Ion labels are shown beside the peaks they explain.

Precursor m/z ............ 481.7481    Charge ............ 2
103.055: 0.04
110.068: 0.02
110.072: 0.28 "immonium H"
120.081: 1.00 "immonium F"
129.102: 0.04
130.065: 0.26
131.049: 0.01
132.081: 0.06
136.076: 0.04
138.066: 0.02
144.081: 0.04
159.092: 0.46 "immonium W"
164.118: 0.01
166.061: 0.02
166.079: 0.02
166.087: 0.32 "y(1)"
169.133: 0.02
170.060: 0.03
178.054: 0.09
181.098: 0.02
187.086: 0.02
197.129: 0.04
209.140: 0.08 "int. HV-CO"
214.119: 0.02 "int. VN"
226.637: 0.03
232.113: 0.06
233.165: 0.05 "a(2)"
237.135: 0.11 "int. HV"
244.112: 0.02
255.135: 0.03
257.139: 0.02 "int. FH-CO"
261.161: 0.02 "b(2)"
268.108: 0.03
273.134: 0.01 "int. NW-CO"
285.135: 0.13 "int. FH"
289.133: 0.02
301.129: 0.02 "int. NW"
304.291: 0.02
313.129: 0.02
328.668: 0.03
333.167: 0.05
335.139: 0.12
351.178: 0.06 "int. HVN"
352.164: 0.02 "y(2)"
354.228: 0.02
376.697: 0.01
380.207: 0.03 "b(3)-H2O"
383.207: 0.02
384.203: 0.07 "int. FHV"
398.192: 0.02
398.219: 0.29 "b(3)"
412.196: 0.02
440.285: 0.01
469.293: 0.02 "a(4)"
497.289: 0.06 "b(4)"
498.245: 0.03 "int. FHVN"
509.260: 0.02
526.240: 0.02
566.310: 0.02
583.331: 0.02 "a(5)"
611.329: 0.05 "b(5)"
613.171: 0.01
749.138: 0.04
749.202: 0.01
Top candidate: IFHVNWF
Estimated probability: 0.90
Mods: none | Chemical formula: C50H63N11O9 | Precursor mass error: +0.6 ppm | Bonds covered: 5 of 6 | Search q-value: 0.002 | Precursor neutral mass: 961.482 Da | Order taken from the database: I1-F2

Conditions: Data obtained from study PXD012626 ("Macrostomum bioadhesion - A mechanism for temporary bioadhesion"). Organism(s): Macrostomum lignano. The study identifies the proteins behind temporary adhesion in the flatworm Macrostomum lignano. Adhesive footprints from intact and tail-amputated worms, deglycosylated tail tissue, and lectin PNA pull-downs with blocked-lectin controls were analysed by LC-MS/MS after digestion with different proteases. Sample conditions: strain: DV1. Digest: trypsin. Instrument used: Q Exactive. Fragmentation used: HCD.